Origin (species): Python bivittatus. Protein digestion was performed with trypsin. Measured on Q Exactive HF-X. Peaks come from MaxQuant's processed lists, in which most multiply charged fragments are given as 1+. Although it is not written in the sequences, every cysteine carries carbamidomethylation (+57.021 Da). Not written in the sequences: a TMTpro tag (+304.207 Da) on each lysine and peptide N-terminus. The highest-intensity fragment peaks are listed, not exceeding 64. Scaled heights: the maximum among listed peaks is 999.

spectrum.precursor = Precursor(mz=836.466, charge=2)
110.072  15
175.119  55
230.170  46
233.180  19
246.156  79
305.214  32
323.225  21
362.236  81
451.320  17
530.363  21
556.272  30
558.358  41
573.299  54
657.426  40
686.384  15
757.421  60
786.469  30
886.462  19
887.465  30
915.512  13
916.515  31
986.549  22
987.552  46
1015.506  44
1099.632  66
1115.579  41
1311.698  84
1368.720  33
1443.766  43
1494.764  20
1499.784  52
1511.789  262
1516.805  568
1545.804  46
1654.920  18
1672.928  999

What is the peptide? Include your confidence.
GPVVEEALPTEAR (99%)

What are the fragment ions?
175.119 = y_1, 246.156 = y_2, 573.299 = y_5, 686.384 = y_6, 757.421 = y_7, 886.462 = y_8, 1015.506 = y_9, 362.236 = b_1, 558.358 = b_3, 657.426 = b_4, 786.469 = b_5, 915.512 = b_6, 986.549 = b_7, 1099.632 = b_8, 556.272 = y_5-NH3, 530.363 = a_3, 305.214 = cleaved tag

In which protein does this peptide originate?
Heterogeneous nuclear ribonucleoprotein U-like protein 2 (HNRNPUL2, A0A9F5JCL6), residues 354 to 366.

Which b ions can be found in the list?
b1, b3, b4, b5, b6, b7 and b8.

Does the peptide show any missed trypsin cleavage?
Missed cleavages: none.

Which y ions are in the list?
y1, y2, y5, y6, y7, y8 and y9.